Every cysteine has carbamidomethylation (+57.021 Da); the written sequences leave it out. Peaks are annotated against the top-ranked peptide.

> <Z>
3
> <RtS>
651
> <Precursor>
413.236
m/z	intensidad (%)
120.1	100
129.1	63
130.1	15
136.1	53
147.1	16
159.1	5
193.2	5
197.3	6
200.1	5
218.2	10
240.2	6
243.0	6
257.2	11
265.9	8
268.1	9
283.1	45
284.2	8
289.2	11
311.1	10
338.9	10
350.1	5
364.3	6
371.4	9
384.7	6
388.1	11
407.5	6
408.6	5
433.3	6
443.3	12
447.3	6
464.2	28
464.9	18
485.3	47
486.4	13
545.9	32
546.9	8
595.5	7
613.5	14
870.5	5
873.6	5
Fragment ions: 147.1 y1; 218.2 y2; 289.2 y3; 485.3 y5; 243.0 y5²⁺; 613.5 y6; 371.4 y7²⁺; 870.5 y8; 464.2 y9²⁺; 545.9 y10²⁺; 311.1 b2; 129.1 y1-H2O; 200.1 y2-H2O; 350.1 b3-H2O; 283.1 a2; 407.5 precursor-H2O³⁺; 120.1 imm F; 136.1 imm Y; 486.4 y5 M+1
Ranking:
1) FYGEKKPVAAK (confidence 99%)
Bond coverage: 9 of 10; Measured neutral mass: 1236.686 Da; Order taken from the database: P7-V8

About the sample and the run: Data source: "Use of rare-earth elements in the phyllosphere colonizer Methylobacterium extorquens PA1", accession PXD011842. Biological source: Methylorubrum extorquens PA1. Protease used: trypsin. For these measurements the instrument was Orbitrap Fusion and fragmentation was done by HCD. Fragment m/z values are accurate only to about 0.5.